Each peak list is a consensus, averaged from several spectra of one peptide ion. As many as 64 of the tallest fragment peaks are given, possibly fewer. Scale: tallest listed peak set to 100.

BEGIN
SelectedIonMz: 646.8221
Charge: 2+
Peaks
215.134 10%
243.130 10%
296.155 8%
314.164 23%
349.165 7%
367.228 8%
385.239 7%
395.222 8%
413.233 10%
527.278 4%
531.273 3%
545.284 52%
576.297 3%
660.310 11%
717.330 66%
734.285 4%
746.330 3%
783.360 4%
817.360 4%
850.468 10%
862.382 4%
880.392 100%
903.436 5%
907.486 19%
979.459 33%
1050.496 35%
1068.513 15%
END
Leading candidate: ELAVYGDPVDSK, 0.99
PTMs: none
Residues whose order the peaks leave open: E1-L2, P8-V9, D10-K12
Interpreted peaks: 215.13 a2 | 243.13 b2 | 296.16 b3-H2O | 314.16 b3 | 349.17 y3 | 385.24 a4 | 395.22 b4-H2O | 413.23 b4 | 527.28 y5-H2O | 545.28 y5 | 576.30 b5 | 660.31 y6 | 717.33 y7 | 862.38 y8-H2O | 880.39 y8 | 979.46 y9 | 1050.50 y10

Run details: Organism of origin: Zea mays. Frag. method: CID.